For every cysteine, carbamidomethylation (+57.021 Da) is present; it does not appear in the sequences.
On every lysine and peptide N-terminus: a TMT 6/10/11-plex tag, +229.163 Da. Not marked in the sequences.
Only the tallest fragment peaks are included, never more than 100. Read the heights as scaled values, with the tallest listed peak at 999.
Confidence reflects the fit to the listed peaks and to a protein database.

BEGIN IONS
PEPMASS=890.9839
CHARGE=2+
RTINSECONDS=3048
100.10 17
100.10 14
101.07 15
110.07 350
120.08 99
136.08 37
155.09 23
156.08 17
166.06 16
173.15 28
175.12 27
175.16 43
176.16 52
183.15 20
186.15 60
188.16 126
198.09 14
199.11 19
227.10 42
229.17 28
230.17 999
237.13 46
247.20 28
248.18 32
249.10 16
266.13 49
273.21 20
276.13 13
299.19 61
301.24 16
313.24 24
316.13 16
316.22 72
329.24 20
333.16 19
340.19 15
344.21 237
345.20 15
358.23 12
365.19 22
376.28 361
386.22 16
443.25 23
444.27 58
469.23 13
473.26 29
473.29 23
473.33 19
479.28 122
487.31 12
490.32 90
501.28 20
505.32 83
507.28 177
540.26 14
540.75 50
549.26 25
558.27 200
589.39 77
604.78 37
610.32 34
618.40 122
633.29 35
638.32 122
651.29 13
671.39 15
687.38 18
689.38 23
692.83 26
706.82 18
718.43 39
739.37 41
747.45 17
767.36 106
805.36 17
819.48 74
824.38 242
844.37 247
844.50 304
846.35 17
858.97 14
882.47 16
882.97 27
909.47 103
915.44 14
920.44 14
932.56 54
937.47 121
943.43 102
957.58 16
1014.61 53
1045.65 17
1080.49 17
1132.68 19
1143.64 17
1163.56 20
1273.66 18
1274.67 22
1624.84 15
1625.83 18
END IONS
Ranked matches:
#1 NYMEGLPELEK - 99%
Chemical formula: C74[13C]8H131N15[15N]2O24S; Mass error: +2.8 ppm; Matched intensity: 54%; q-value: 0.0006; Measured neutral mass: 1779.953 Da
Fragment assignments:
376.28	y1
505.32	y2
618.40	y3
747.45	y4
844.50	y5
957.58	y6
1014.61	y7
1143.64	y8
344.21	b1
507.28	b2
638.32	b3
767.36	b4
824.38	b5
937.47	b6
1163.56	b8
487.31	y2-H2O
920.44	b6-NH3
316.22	a1
479.28	a2
610.32	a3
739.37	a4
909.47	a6
882.47	precursor-NH3++
340.19	int LPE
469.23	int PELE
136.08	immonium Y
230.17	intact tag
882.97	precursor-NH3++ iso1

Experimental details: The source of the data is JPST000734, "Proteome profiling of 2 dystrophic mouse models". Taxonomy: Mus musculus. Recorded for this sample: strain: C57BL/6 background; material: tibialis anterior muscle; health: mixed: healthy and Duchenne muscular dystrophy models; multiplexed genotypes: wild type, mdx, mdx52 (3 mice each); fraction: IEF fraction 37. The enzyme used for digestion was trypsin. Instrument and fragmentation method: Q Exactive, HCD.